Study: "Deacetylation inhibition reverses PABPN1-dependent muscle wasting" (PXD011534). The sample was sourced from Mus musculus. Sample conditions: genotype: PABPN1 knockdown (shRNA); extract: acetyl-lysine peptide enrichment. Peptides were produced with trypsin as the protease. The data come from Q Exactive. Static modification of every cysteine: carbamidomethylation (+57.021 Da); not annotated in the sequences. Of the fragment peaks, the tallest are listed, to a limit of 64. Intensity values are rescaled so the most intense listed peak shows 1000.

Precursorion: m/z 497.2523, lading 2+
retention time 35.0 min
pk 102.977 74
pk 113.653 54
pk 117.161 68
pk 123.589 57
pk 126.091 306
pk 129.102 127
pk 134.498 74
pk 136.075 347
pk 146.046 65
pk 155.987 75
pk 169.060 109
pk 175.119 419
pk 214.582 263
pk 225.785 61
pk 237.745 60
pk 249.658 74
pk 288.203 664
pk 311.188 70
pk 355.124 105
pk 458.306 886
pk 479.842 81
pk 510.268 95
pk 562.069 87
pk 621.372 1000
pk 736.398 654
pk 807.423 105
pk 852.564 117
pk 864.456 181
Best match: EGADYK(+42.01)LR
Est. probability: 99%
Other candidates: none
Calculated monoisotopic mass: 992.4927 Da; Explained intensity: 76%; Bonds covered: 6 of 7; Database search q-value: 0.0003; Order not shown by the fragments: G2-A3
Assignments:
126.091	immonium K(ac)-NH3
136.075	immonium Y
169.060	b2-H2O
175.119	y1
288.203	y2
311.188	y4^2+
355.124	b4-H2O
458.306	y3
621.372	y4
736.398	y5
864.456	y7